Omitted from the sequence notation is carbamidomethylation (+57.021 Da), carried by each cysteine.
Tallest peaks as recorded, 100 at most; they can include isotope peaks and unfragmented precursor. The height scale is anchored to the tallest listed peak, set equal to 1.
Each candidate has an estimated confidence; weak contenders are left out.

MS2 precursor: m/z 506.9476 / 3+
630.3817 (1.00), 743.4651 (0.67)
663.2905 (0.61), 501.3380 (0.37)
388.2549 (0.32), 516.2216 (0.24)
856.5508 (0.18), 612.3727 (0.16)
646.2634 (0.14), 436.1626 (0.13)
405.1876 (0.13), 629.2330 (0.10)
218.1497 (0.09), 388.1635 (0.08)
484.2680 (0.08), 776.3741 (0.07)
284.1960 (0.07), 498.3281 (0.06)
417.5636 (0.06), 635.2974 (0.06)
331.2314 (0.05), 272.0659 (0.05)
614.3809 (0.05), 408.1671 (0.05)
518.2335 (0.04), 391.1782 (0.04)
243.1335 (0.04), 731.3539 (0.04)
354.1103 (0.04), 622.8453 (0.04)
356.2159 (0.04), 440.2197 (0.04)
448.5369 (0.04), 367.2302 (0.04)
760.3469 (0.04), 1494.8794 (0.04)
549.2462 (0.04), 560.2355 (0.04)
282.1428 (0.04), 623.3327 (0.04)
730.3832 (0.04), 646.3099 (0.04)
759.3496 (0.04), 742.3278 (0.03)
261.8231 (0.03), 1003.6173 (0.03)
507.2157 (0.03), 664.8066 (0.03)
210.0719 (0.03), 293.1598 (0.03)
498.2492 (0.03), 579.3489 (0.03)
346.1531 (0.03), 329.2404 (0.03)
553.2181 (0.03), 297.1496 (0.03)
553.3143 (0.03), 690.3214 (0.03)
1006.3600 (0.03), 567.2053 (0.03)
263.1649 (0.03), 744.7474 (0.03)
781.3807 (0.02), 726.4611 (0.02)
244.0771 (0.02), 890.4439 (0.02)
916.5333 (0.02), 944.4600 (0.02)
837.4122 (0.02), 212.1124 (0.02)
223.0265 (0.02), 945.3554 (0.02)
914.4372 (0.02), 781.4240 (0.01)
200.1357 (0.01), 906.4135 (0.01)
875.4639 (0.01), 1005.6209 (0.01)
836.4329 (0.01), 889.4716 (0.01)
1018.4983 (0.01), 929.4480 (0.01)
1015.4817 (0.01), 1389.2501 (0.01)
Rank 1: NICQFLIEIGLAK (secure, 99%)
Calculated mass: 1517.8276 Da
Precursor error: -4.3 ppm
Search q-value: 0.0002
From protein: Eukaryotic translation initiation factor 1 (Eif1, P48024)
Location: 92-104
Species: Mus musculus
Precursor neutral mass: 1517.821 Da
Order taken from the database: N1-C3, A12-K13
Assignments: 218.1497 = y2, 331.2314 = y3, 388.2549 = y4, 501.3380 = y5, 630.3817 = y6, 743.4651 = y7, 856.5508 = y8, 1003.6173 = y9, 388.1635 = b3, 516.2216 = b4, 663.2905 = b5, 776.3741 = b6, 1018.4983 = b8, 612.3727 = y6-H2O, 646.2634 = b5-NH3, 759.3496 = b6-NH3, 635.2974 = a5, 243.1335 = IE internal, 284.1960 = IGL internal, 356.2159 = LIE internal, 436.1626 = CQF internal, 549.2462 = ICQF internal

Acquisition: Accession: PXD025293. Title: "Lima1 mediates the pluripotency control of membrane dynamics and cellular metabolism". The sample was sourced from Mus musculus. The sample: treatment: proximity-dependent biotinylation of Lima1 interactors; extract: anti-biotin antibody enrichment of biotinylated peptides. The digest was prepared with trypsin. Note that the instrument was timsTOF Pro. Fragment m/z values are singly charged equivalents where a charge could be assigned, and as recorded otherwise.